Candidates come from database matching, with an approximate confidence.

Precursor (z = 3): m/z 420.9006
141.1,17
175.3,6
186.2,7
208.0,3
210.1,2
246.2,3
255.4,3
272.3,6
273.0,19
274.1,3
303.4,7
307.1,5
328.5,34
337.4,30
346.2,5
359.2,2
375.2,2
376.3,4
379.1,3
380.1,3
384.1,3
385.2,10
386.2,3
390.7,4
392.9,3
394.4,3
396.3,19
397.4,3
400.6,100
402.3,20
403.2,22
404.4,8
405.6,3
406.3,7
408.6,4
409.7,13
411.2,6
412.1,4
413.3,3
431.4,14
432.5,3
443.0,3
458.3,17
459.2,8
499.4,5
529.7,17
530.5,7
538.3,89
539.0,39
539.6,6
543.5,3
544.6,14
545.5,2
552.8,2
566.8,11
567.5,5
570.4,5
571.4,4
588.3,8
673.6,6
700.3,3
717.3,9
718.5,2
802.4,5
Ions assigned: 175.3 [y1 +R]; 303.4 [y2 +K]; 431.4 [y3 +Q]; 544.6 [y4 +L]; 273.0 [y4^2]; 673.6 [y5 +E]; 337.4 [y5^2]; 802.4 [y6 +E]; 458.3 [y7^2 +L]; 538.3 [y8^2 +C(cam)]; 186.2 [b1 +(cam)-K]; 346.2 [b2 +C(cam)]; 588.3 [b4 +LE]; 717.3 [b5 +E]; 432.5 [y3 isotope]; 545.5 [y4 isotope]; 718.5 [b5 isotope]
ID: (cam)-KC(cam)LEELQKR
Est. probability: 85%
PTMs: carbamidomethylation on the N-terminus and carbamidomethylation on C2
Chemical formula: C52H93N17O17S
Protein match: Proteasome subunit beta type-2 (Psmb2, Q9R1P3)
Residues: 162-170
Species: Mus musculus
Precursor neutral mass: 1259.680 Da

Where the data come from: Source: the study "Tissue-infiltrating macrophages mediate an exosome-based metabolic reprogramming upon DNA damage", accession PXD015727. This one is from Mus musculus. Proteolytic enzyme: trypsin. Acquisition instrument: LTQ Orbitrap. Expect fragment mass errors of up to 0.5 m/z.